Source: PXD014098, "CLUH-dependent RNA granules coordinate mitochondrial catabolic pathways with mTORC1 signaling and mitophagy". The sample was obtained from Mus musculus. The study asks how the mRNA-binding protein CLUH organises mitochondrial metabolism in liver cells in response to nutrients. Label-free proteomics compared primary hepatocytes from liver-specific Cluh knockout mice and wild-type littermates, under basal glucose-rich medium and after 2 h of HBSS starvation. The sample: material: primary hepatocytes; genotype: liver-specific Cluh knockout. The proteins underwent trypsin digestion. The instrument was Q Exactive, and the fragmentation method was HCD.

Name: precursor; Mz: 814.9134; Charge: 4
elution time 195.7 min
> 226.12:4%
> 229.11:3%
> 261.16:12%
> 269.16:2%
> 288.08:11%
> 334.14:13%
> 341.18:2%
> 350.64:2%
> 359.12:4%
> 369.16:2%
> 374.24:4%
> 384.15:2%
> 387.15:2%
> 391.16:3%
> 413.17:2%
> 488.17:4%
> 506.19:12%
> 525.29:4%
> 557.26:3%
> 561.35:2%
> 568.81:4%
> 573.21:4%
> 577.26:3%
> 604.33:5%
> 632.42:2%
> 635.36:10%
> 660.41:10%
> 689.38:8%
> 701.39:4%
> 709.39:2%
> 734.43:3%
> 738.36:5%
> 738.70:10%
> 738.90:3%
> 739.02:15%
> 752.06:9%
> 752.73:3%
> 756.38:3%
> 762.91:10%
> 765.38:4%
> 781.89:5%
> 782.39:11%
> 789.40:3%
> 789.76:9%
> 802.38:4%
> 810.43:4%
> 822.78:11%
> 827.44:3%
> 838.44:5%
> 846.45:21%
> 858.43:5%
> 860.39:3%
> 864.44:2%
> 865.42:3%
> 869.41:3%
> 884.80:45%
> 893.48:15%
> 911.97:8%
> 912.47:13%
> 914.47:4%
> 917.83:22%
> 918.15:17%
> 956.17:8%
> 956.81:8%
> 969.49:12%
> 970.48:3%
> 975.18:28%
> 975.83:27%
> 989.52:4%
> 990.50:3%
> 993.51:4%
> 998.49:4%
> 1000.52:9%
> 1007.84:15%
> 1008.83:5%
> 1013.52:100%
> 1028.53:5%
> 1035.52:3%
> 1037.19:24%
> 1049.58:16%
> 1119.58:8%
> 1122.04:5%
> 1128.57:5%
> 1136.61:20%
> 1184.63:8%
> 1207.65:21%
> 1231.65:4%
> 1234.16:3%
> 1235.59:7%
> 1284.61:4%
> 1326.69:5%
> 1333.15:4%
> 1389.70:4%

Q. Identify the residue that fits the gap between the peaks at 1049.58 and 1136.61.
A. A gap of 87.03 fits serine (S), residue mass 87.03.

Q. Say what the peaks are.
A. y_2+ +NK at 261.16, y_3+ +I at 374.24, y_7+ at 893.48, y_9+ +GV at 1049.58, y_9++ at 525.29, y_10+ +S at 1136.61, y_10++ at 568.81, y_11+ +A at 1207.65, y_11++ at 604.33, y_13++ +GL at 689.38, y_14++ +F at 762.91, y_15++ +E at 827.44, y_21+++ at 752.06, y_22+++ +L at 789.76, y_23+++ +V at 822.78, y_24+++ +A at 846.45, y_25++ +D at 1326.69, y_25+++ at 884.80, y_26+++ +V at 917.83, y_27+++ +D at 956.17, y_28+++ +G at 975.18, y_29+++ +D at 1013.52, y_30+++ +A at 1037.19, b_3+ +FAD at 334.14, b_4+ +G at 391.16, b_5+ +D at 506.19, y_10-NH3+ at 1119.58, b_5-H2O+ at 488.17, internal DGD at 288.08, internal ADGD at 359.12, internal DGDV at 387.15

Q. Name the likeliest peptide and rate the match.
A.
1) FADGDVDAVLSRANATEFGLASGVFTRDINK: 99%

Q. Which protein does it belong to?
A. Cytosolic 10-formyltetrahydrofolate dehydrogenase (Aldh1l1, Q8R0Y6), residues 815 to 845.

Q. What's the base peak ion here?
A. The ion at m/z 1013.52 is y_29+++, corresponding to the last 29 residues (DGDVDAVLSRANATEFGLASGVFTRDINK), charge 3+.